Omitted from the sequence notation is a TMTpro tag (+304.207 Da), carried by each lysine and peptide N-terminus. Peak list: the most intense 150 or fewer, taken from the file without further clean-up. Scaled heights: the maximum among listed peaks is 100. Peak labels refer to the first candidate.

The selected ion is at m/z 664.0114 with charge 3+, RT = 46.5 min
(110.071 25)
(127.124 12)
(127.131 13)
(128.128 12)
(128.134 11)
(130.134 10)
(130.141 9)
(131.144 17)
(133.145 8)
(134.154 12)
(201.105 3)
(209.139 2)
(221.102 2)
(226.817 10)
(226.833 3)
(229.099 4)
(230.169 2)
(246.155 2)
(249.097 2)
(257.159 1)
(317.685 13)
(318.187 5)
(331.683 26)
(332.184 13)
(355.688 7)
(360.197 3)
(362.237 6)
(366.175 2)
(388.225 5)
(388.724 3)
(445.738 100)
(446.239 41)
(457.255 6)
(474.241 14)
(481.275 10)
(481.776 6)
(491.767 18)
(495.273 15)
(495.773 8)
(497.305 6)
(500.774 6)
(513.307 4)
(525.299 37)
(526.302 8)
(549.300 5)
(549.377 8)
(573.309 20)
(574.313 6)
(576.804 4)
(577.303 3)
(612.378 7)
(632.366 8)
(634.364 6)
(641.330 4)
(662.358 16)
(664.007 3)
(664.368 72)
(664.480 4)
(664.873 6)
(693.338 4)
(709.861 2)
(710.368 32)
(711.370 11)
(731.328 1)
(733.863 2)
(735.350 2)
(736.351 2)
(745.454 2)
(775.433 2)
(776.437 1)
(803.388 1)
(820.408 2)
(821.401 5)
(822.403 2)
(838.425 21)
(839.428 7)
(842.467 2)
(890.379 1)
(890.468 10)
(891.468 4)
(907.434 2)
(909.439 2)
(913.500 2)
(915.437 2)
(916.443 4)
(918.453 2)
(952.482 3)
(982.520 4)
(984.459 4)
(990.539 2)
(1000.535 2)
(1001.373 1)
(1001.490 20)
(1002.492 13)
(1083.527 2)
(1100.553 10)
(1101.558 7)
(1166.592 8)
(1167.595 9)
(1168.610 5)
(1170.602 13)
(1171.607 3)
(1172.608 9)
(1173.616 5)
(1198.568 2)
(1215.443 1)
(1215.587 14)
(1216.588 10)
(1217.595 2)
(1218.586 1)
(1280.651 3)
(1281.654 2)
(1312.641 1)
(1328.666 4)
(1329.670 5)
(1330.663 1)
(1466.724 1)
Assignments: 445.738 -> b5^2+ | 446.239 -> b5^2+ iso1 | 525.299 -> b2 | 710.368 -> y6 | 331.683 -> b3^2+ | 110.071 -> imm. H | 838.425 -> y7 | 573.309 -> y5 | 1001.490 -> y8 | 131.144 -> reporter ion | 662.358 -> b3 | 495.273 -> b6^2+ | 474.241 -> y4 | 1215.587 -> y10 | 127.131 -> reporter ion | 332.184 -> b3^2+ iso1 | 1002.492 -> y8 iso1 | 134.154 -> reporter ion | 128.128 -> reporter ion | 127.124 -> reporter ion | 711.370 -> y6 iso1 | 128.134 -> reporter ion | 890.468 -> b5 | 130.134 -> reporter ion | 1216.588 -> y10 iso1 | 1100.553 -> y9 | 130.141 -> reporter ion | 526.302 -> b2 iso1 | 495.773 -> b6^2+ iso1 | 133.145 -> reporter ion | 839.428 -> y7 iso1 | 355.688 -> y6^2+ | 1101.558 -> y9 iso1 | 497.305 -> a2 | 362.237 -> b1 | 634.364 -> a3 | 574.313 -> y5 iso1 | 1329.670 -> y11 iso1 | 821.401 -> y7-NH3 | 388.225 -> b4^2+ | 1328.666 -> y11 | 576.804 -> b7^2+ | 891.468 -> b5 iso1 | 693.338 -> y6-NH3 | 984.459 -> y8-NH3 | 388.724 -> b4^2+ iso1 | 664.007 -> prec^3+ | 360.197 -> y3 | 577.303 -> b7^2+ iso1 | 1280.651 -> b8 | 366.175 -> int. HLD | 1198.568 -> y10-NH3 | 775.433 -> b4 | 246.155 -> y2 | 822.403 -> y7-NH3 iso1 | 1217.595 -> y10 iso2 | 1281.654 -> b8 iso1 | 1083.527 -> y9-NH3 | 1330.663 -> y11 iso2 | 776.437 -> b4 iso1
Sequence: GYHLDVYQHVNNAR (confident, 99%)
PTMs: only the fixed ones
Elemental formula: C82[13C]7H133N25[15N]2O25
Error: -0.9 ppm
Share of listed intensity explained: 69%
Residues whose order the peaks leave open: A13-R14

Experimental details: The proteins were cleaved with trypsin. Acquisition instrument: Orbitrap Fusion Lumos.